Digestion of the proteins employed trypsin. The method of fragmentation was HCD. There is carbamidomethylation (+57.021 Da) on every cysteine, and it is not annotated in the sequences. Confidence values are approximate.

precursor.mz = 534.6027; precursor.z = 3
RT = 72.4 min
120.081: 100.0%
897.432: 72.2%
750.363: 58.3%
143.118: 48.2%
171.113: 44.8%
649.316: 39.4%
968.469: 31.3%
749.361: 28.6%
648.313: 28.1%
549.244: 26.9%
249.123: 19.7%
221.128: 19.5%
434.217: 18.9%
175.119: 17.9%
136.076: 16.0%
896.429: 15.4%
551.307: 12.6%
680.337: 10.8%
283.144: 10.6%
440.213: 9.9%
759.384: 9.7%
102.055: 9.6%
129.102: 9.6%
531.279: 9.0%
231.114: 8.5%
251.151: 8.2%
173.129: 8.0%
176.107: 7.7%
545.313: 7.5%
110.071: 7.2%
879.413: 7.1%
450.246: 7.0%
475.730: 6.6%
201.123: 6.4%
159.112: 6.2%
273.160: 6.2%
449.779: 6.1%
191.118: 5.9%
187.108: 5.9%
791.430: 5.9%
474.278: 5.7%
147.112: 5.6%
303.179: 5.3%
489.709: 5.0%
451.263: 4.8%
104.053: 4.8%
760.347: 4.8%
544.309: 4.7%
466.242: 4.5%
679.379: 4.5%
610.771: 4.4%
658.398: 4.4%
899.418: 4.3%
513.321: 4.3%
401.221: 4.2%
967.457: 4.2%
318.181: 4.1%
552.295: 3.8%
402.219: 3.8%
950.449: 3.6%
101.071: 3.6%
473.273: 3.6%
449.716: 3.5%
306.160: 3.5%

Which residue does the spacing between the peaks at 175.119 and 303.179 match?
The residue mass of glutamine (Q) is 128.059, which matches the gap of 128.060.

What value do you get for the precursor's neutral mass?
M = (m/z − 1.00728) × 3 = 1600.786 Da.

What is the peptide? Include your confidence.
#1 LHSLLDNEETFQR (confidence 99%)

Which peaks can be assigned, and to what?
101.071: imm Q | 102.055: imm E | 110.071: imm H | 120.081: imm F | 175.119: y1 | 251.151: b2 | 303.179: y2 | 450.246: y3 | 451.263: b4 | 679.379: b6 | 680.337: y5

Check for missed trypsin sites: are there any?
No, none.

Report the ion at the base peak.
Peak m/z 120.081 -> imm F: the immonium ion of phenylalanine.

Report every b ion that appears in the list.
b2, b4 and b6.

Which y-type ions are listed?
y1, y2, y3 and y5.